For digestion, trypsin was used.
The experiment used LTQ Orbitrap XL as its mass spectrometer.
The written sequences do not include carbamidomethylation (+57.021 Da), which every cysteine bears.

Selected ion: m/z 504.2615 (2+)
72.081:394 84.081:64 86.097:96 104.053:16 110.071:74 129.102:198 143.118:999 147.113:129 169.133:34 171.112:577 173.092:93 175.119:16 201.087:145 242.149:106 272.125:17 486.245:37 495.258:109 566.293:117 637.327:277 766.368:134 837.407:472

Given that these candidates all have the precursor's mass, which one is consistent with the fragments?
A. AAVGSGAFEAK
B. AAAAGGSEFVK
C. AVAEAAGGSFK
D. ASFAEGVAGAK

Answer: C

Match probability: 99%
Fragment annotation:
* 72.081 = immonium V
* 84.081 = immonium K-NH3
* 129.102 = y1-H2O
* 143.118 = a2
* 147.113 = y1
* 171.112 = b2
* 173.092 = internal-AE-CO
* 201.087 = internal-AE
* 242.149 = b3
* 272.125 = internal-AEA
* 495.258 = y5
* 566.293 = y6
* 637.327 = y7
* 766.368 = y8
* 837.407 = y9